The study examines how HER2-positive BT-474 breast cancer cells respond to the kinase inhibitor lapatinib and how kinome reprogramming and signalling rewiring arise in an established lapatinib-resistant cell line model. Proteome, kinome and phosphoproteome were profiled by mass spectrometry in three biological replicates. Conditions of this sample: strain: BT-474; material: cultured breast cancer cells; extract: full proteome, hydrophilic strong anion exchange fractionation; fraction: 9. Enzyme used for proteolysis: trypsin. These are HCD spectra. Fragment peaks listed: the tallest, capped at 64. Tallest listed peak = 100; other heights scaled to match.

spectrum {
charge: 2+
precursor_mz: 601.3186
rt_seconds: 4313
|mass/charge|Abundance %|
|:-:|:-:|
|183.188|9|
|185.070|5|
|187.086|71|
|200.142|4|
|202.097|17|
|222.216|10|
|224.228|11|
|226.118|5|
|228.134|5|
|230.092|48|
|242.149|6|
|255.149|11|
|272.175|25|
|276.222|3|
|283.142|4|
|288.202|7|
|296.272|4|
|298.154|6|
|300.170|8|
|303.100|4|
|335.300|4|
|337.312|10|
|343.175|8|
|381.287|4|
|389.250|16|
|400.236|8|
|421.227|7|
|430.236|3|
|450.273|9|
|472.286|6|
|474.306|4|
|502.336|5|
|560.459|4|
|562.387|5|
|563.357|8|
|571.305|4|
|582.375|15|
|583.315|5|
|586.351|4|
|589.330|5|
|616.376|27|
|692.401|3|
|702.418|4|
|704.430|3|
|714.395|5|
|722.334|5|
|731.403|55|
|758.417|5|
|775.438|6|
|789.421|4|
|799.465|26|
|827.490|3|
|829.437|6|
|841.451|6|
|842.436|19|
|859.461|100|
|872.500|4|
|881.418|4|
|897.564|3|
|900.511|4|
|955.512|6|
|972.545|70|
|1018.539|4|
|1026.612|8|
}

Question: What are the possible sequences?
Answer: [+43.0058]-WLQDNLTLR
Certainty: 99%

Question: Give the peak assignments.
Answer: [(288.202, "y2"), (389.250, "y3"), (502.336, "y4"), (616.376, "y5"), (731.403, "y6"), (859.461, "y7"), (430.236, "y7^2"), (972.545, "y8"), (230.092, "b1"), (343.175, "b2"), (841.451, "y7-H2O"), (842.436, "y7-NH3"), (421.227, "y7-H2O^2"), (955.512, "y8-NH3"), (202.097, "a1"), (228.134, "internal NL"), (242.149, "internal LQ")]

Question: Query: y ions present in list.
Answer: y2, y3, y4, y5, y6, y7 and y8.

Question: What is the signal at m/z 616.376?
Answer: The signal at m/z 616.376 corresponds to y5, namely the last 5 residues (NLTLR), charge 1+.

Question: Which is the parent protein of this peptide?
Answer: DNA repair protein RAD50 (RAD50, Q92878), residues 1017 to 1025.

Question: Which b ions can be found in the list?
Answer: b1 and b2.